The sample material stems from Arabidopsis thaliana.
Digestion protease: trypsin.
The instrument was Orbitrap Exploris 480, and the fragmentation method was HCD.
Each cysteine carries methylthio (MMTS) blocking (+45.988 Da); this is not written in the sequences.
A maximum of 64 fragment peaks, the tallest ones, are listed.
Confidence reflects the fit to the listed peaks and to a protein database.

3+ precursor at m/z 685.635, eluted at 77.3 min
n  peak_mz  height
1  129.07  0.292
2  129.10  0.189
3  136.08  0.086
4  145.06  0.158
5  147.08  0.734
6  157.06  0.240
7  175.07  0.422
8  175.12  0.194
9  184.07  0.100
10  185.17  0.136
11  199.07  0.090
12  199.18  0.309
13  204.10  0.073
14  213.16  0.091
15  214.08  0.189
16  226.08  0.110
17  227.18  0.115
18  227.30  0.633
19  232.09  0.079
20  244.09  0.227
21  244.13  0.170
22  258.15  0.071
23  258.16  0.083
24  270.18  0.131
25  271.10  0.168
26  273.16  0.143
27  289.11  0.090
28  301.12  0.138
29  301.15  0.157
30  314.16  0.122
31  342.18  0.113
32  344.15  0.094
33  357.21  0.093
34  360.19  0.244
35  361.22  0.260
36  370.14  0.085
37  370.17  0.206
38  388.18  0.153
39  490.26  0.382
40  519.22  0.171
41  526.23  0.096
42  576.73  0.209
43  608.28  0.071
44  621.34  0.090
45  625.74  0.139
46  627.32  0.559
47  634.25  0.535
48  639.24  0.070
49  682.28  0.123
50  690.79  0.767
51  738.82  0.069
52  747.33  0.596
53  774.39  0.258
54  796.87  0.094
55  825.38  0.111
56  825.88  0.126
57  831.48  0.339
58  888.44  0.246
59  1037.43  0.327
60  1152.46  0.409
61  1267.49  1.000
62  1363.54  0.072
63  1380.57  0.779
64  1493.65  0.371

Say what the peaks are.
145.06 -> int(SG), 147.08 -> a2, 157.06 -> b2-H2O, 175.07 -> b2, 175.12 -> y1, 185.17 -> int(VI-CO), 199.18 -> int(IL-CO), 213.16 -> int(VI), 214.08 -> int(SSG-H2O), 227.18 -> int(IL), 232.09 -> int(SSG), 244.09 -> b3-H2O, 244.13 -> int(SGV), 270.18 -> int(GVI), 289.11 -> int(SGSG), 301.12 -> b4-H2O, 301.15 -> int(GSGV), 314.16 -> y5²⁺, 344.15 -> int(LDD), 357.21 -> int(SGVI), 361.22 -> y3, 490.26 -> y4, 519.22 -> y8²⁺, 576.73 -> y9²⁺, 625.74 -> y10-NH3²⁺, 627.32 -> y5, 634.25 -> y10²⁺, 682.28 -> y11-NH3²⁺, 690.79 -> y11²⁺, 738.82 -> y12-NH3²⁺, 747.33 -> y12²⁺, 774.39 -> y6, 796.87 -> y13²⁺, 825.38 -> y14²⁺, 825.88 -> y14²⁺+i, 888.44 -> y7, 1037.43 -> y8, 1152.46 -> y9, 1267.49 -> y10, 1363.54 -> y11-NH3, 1380.57 -> y11, 1493.65 -> y12

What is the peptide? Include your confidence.
SSSGSGVILDDCNFHESVR
Est. probability: 99%